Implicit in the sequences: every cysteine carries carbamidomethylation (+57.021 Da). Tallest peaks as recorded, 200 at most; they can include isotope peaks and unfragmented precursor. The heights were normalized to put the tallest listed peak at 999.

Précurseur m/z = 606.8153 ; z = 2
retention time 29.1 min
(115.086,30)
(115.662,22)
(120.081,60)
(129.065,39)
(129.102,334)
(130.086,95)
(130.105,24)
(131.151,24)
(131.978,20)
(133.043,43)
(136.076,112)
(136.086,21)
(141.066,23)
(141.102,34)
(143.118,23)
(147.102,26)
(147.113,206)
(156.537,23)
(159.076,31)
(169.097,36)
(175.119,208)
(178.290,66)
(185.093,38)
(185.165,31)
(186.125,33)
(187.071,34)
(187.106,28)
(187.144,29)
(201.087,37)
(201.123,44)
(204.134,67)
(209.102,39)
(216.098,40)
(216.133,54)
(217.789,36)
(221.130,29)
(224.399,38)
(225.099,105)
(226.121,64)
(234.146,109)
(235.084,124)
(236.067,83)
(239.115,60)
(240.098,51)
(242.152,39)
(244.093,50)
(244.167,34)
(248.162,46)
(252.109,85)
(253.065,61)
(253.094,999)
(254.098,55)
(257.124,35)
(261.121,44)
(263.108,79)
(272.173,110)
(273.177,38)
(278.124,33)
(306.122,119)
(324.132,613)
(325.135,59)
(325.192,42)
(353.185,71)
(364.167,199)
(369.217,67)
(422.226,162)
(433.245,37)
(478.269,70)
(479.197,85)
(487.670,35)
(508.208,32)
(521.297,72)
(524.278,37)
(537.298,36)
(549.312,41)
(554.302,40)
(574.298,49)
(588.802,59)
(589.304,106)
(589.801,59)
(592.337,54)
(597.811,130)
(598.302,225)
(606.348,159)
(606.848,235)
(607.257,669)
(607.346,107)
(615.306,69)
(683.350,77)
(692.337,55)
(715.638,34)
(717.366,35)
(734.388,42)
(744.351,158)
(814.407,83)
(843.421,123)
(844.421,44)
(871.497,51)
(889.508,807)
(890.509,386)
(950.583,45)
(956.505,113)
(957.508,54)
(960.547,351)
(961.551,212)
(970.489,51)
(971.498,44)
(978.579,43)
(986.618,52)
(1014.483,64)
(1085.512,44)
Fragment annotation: 147.11: y1, 248.16: y2, 422.23: y4, 521.30: y5, 592.34: y6, 889.51: y9, 960.55: y10, 549.31: y11++, 253.09: b2, 324.13: b3, 508.21: b5, 692.34: b7, 129.10: y1-H2O, 130.09: y1-NH3, 871.50: y9-H2O, 235.08: b2-H2O, 306.12: b3-H2O, 225.10: a2, 597.81: precursor-H2O++, 598.30: precursor-NH3++, 141.10: internal AP-CO, 169.10: internal AP, 185.09: internal PS, 201.12: internal SL, 369.22: internal APSL, 130.11: y1-H2O isotope, 254.10: b2 isotope, 325.14: b3 isotope, 890.51: y9 isotope, 961.55: y10 isotope
Candidates:
- DHAPSLAVSSTK (prob. 99%)
Mods: none
Formula: C51H85N15O19
Monoisotopic mass: 1211.6146 Da
Matched intensity: 50%
Taxon: Zalophus californianus
Measured neutral mass: 1211.616 Da
Order taken from the database: P4-S5

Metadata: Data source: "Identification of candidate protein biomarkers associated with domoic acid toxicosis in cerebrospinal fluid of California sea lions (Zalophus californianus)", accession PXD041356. Organism: Zalophus californianus. Experimental condition: material: cerebrospinal fluid; setting: stranded animals in rehabilitation, collected post-mortem. Digestion protease: trypsin. MS instrument: Orbitrap Fusion Lumos.